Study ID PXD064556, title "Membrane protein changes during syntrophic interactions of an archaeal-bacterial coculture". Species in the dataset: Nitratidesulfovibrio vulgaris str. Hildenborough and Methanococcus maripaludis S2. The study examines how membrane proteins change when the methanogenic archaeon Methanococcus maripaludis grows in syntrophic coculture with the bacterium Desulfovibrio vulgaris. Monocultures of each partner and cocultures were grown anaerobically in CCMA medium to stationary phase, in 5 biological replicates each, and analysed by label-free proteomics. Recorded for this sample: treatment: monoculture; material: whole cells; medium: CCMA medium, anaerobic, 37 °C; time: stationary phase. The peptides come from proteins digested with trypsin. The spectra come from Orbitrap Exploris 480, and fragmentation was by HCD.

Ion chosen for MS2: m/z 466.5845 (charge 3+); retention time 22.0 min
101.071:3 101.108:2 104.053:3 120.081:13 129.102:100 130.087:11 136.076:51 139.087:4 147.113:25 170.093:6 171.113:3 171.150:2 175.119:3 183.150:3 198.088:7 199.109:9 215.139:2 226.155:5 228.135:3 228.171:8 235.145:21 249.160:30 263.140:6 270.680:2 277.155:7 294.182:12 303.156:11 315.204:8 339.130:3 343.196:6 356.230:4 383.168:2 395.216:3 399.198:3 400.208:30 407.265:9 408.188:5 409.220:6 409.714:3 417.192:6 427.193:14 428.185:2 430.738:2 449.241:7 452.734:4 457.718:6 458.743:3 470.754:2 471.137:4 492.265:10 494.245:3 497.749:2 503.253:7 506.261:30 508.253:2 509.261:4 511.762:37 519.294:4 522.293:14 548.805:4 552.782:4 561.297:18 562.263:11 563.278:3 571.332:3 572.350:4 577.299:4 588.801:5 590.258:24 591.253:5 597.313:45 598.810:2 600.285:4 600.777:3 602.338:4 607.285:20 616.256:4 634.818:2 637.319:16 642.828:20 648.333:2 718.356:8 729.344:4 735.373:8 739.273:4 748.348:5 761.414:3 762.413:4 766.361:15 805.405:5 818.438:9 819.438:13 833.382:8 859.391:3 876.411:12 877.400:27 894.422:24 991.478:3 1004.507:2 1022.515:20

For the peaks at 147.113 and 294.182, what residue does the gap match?
They sit 147.069 apart, and that matches phenylalanine (F) (residue mass 147.068).

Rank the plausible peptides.
IYVKEENDLFK
Chance of being right: 99%

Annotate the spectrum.
y1-H2O 129.102, imm Y 136.076, y8²⁺ 511.762, a2 249.160, y7-NH3 877.400, y1 147.113, y7 894.422, y8 1022.515, y10²⁺ 642.828, y9²⁺ 561.297, y4 522.293, imm F 120.081, y2 294.182, y7-H2O 876.411, y1-NH3 130.087, y3 407.265, b2 277.155, y8-NH3²⁺ 503.253, y6-NH3 748.348, b9²⁺ 552.782, b8 991.478, y8-H2O 1004.507, imm K 101.108